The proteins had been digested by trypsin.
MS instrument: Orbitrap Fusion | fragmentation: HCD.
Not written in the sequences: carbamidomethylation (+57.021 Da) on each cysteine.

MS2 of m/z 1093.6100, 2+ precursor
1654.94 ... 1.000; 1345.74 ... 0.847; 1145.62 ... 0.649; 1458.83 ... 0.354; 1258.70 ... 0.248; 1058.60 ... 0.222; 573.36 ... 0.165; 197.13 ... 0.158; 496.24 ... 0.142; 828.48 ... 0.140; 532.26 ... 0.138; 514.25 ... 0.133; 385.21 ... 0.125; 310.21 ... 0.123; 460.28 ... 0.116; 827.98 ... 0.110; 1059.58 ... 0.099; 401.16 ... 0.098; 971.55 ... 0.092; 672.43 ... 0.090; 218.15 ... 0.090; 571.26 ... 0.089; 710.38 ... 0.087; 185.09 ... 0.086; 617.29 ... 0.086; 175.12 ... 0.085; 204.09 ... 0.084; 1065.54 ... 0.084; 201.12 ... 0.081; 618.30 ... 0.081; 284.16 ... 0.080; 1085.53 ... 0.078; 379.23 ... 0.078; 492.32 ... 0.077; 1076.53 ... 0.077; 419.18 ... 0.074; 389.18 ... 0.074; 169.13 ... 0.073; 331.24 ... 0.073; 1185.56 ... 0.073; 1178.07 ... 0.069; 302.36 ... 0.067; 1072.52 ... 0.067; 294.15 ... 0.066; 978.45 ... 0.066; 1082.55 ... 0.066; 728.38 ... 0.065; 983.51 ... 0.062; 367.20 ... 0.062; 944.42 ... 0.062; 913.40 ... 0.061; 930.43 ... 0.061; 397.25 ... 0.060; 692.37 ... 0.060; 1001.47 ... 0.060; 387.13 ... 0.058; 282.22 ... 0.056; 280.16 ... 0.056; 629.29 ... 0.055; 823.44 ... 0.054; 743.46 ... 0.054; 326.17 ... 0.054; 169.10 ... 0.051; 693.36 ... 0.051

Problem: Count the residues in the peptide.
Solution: 21 residues long.

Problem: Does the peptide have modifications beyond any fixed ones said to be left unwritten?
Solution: The answer is no.

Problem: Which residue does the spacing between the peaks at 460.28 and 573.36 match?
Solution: The interval measures 113.08 and matches leucine or isoleucine (L/I), residue mass 113.08.

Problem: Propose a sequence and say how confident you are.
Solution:
1. LSTTEPVISISSNNAVIELAK [very high, 99%]

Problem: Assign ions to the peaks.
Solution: {"y2": 218.15, "y3": 331.24, "y4": 460.28, "y5": 573.36, "y6": 672.43, "y7": 743.46, "y9": 971.55, "y10": 1058.60, "y11": 1145.62, "y12": 1258.70, "y13": 1345.74, "y14": 1458.83, "y16": 1654.94, "y16++": 827.98, "b2": 201.12, "b5": 532.26, "b7": 728.38, "b3-H2O": 284.16, "b4-H2O": 385.21, "b5-H2O": 514.25, "b7-H2O": 710.38, "int PV-CO": 169.13, "int PV": 197.13, "int PVI": 310.21, "int EPV": 326.17, "int STTE": 419.18, "y16++ iso1": 828.48}

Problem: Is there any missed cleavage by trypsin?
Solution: Zero.

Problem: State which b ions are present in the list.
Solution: b2, b5 and b7.

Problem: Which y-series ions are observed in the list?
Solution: y2, y3, y4, y5, y6, y7, y9, y10, y11, y12, y13, y14 and y16.